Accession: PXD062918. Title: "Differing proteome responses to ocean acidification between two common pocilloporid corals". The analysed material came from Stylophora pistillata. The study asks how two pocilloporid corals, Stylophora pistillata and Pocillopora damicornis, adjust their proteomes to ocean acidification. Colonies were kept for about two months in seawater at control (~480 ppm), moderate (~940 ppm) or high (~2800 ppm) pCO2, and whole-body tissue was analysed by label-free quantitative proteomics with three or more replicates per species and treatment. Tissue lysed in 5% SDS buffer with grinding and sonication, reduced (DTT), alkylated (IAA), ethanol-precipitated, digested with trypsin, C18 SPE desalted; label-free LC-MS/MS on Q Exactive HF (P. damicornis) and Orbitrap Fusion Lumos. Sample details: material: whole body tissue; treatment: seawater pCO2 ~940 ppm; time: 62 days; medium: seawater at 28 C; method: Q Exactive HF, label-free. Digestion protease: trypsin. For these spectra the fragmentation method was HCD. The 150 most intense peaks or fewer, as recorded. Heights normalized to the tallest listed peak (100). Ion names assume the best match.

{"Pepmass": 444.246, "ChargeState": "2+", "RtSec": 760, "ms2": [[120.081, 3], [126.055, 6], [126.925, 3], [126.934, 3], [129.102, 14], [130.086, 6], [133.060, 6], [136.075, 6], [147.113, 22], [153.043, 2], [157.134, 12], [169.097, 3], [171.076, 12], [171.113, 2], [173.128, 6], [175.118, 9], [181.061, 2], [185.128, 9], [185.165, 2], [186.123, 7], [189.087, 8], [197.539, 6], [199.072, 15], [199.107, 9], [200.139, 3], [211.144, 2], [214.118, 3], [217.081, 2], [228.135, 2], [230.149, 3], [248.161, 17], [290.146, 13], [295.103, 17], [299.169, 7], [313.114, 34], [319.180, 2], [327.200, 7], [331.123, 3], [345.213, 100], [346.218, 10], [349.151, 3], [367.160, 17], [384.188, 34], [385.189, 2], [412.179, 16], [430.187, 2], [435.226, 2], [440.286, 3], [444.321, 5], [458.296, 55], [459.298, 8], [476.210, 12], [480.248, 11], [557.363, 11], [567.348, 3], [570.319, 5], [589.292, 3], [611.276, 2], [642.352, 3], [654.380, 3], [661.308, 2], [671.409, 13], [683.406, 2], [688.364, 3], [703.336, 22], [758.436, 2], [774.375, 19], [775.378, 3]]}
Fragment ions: 129.102 is y1-18, 130.086 is y1-17, 147.113 is y1, 171.113 is int. PT-28, 186.123 is int. NV-28, 189.087 is a2, 199.072 is b2-18, 199.107 is int. PT, 211.144 is int. LP, 214.118 is int. NV, 217.081 is b2, 230.149 is y2-18, 248.161 is y2, 313.114 is b3-18, 327.200 is y3-18, 331.123 is b3, 345.213 is y3, 346.218 is y3 iso1, 412.179 is b4-18, 430.187 is b4, 440.286 is y4-18, 458.296 is y4, 459.298 is y4 iso1, 557.363 is y5, 654.380 is y6-17, 671.409 is y6, 758.436 is y7
Top candidate: ESNVLPTK [high, 99%]
Matched intensity: 57%
Bond coverage: 7 of 7
Taxon: Stylophora pistillata
Observed mass: 886.477 Da
Residues whose order the peaks leave open: none